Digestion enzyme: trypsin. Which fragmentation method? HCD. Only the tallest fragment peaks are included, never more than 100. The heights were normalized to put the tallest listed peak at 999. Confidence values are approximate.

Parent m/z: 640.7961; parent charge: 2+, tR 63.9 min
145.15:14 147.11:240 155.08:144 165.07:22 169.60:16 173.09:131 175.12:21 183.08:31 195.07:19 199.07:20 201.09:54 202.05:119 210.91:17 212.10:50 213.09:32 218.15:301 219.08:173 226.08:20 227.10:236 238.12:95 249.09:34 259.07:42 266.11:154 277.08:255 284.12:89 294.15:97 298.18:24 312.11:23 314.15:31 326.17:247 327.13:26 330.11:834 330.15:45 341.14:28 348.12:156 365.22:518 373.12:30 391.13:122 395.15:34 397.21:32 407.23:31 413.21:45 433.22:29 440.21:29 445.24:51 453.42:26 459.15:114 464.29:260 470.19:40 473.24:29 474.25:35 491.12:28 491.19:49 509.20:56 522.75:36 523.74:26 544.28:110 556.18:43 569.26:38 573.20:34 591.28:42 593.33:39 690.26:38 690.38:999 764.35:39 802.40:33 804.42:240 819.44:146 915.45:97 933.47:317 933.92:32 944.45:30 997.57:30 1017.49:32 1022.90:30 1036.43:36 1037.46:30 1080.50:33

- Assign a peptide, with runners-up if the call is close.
  - EAM[Oxidation]ENPEVFAK [99%]

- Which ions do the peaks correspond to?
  {"147.11": "y1", "173.09": "a2", "183.08": "b2-18", "201.09": "b2", "212.10": "internal-NP", "218.15": "y2", "219.08": "internal-AM[Oxidation]", "227.10": "internal-PE", "249.09": "internal-M[Oxidation]E-28", "259.07": "internal-M[Oxidation]E-18", "277.08": "internal-M[Oxidation]E", "284.12": "b3-64", "326.17": "internal-PEV", "330.11": "b3-18", "341.14": "internal-ENP", "348.12": "b3", "365.22": "y3", "373.12": "internal-M[Oxidation]EN-18", "391.13": "internal-M[Oxidation]EN", "440.21": "internal-NPEV", "459.15": "b4-18", "464.29": "y4", "470.19": "internal-ENPE", "473.24": "internal-PEVF", "544.28": "internal-PEVFA", "573.20": "b5-18", "593.33": "y5", "690.38": "y6", "804.42": "y7", "915.45": "y8-18", "933.47": "y8", "1080.50": "y9"}

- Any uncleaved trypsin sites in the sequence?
  Missed sites: 0.